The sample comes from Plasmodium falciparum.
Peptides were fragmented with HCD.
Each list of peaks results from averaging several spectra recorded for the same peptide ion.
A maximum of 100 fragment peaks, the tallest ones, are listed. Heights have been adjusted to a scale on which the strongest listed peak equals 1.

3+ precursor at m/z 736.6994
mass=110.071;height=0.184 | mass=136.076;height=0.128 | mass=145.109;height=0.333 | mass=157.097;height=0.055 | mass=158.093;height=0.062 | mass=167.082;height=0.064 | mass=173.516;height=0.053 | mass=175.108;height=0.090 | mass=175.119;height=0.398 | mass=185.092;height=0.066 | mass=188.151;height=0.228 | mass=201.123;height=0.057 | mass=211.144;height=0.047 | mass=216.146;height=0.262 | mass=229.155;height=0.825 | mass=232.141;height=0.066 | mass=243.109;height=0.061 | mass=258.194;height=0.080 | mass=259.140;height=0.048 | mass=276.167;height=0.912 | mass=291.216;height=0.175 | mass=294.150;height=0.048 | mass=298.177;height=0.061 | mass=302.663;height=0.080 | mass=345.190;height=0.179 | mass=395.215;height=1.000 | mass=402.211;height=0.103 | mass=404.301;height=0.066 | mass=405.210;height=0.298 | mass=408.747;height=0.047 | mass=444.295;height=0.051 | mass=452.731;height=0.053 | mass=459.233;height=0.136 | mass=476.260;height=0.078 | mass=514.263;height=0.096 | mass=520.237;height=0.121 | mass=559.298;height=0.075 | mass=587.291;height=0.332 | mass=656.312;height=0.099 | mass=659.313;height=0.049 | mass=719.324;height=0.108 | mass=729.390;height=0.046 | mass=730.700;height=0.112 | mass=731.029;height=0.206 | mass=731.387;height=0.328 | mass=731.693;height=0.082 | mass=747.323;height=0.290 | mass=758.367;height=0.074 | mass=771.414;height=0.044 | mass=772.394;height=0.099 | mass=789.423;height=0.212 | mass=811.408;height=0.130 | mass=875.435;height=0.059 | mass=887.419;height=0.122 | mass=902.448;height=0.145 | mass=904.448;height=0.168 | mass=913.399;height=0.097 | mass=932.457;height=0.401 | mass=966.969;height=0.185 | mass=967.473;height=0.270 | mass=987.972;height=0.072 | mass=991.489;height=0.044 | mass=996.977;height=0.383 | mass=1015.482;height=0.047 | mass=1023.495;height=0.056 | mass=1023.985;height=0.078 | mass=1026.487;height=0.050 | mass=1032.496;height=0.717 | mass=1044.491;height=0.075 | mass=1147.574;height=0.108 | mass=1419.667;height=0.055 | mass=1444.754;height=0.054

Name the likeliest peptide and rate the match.
(+144.10)-AEGGQC(+57.02)PSLLFDLRDETR
Confidence: confident

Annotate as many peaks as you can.
mz,ion
145.11,whole tag
157.10,internal-PS-CO
158.09,y1-NH3
167.08,internal-PS-H2O
175.12,y1
185.09,internal-PS
188.15,a1
201.12,internal-SL
216.15,b1
243.11,internal-GGQ
259.14,y2-NH3
276.17,y2
298.18,internal-PSL
345.19,b2
395.22,y6^2
402.21,b3
405.21,y3
452.73,y7^2
459.23,b4
514.26,internal-LRDE
520.24,y4
559.30,a5
587.29,b5
659.31,y5-NH3
719.32,a6
730.70,precursor-H2O^3
731.03,precursor-NH3^3
731.39,y12^2
747.32,b6
771.41,y6-H2O
772.39,y6-NH3
789.42,y6
811.41,y13^2
875.44,y14^2
887.42,y7-NH3
902.45,b15^2
904.45,y7
913.40,b8-H2O
932.46,y16^2
966.97,b16^2
967.47,b16^2 isotope
987.97,y17-H2O^2
996.98,y17^2
1026.49,b9-H2O
1044.49,b9
1147.57,y9-NH3
1419.67,b12
1444.75,y12-NH3

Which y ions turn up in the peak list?
y1, y2, y3, y4, y6, y7, y12, y13, y14, y16 and y17.

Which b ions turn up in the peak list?
b1, b2, b3, b4, b5, b6, b9, b12, b15 and b16.